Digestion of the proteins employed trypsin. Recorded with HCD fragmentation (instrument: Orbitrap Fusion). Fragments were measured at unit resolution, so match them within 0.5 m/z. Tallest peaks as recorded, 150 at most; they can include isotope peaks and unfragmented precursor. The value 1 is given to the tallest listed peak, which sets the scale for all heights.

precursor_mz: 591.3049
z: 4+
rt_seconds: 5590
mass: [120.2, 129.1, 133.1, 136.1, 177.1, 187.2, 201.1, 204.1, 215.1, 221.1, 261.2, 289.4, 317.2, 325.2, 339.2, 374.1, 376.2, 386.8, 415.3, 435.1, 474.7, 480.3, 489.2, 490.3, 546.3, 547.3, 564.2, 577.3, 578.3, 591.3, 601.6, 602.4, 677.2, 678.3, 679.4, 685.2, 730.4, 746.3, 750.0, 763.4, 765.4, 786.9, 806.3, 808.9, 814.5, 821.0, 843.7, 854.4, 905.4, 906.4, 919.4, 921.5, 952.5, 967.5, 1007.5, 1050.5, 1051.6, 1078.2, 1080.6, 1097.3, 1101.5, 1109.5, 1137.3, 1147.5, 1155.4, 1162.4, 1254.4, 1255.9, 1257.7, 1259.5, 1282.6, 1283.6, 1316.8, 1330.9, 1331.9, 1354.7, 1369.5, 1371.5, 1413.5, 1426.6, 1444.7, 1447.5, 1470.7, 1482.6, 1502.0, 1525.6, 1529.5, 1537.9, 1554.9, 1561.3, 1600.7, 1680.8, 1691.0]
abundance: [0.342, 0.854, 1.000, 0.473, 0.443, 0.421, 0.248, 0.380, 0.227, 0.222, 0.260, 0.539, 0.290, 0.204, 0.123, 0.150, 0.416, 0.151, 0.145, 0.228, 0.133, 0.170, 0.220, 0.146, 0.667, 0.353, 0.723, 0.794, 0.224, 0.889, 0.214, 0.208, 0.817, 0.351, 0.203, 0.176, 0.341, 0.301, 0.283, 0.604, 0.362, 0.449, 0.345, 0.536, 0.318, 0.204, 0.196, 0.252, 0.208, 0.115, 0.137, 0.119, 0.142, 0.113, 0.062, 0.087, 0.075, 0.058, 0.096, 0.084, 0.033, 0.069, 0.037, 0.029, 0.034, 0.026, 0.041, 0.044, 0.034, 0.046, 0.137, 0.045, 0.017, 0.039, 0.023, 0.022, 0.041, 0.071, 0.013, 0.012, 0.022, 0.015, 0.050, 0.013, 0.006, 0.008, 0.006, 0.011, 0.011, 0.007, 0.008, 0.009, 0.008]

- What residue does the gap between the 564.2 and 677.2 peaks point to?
  The observed gap, 113.0, agrees with the residue mass of leucine or isoleucine (L/I), 113.1.

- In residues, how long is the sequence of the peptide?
  19 residues.

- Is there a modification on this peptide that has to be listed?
  No.

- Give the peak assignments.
  204.1 (y2), 317.2 (y3), 480.3 (y4), 577.3 (y5), 952.5 (y8), 1080.6 (y9), 786.9 (y13++), 843.7 (y14++), 435.1 (b3), 564.2 (b4), 677.2 (b5), 339.2 (b5++), 905.4 (b7), 1282.6 (b10), 763.4 (b12++), 129.1 (y1-H2O), 386.8 (b6-H2O++), 120.2 (imm(F)), 136.1 (imm(Y)), 578.3 (y5 13C), 678.3 (b5 13C), 906.4 (b7 13C), 1283.6 (b10 13C)

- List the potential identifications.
  * YRDEIIDTFEKDIFPYIGK [very high, 99%]

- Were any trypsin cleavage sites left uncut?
  2 missed: after R2 and K11.

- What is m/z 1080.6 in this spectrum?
  Peak m/z 1080.6 -> y9: the last 9 residues (KDIFPYIGK), charge 1+.

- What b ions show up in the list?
  b3, b4, b5, b7, b10 and b12.

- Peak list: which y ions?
  y2, y3, y4, y5, y8, y9, y13 and y14.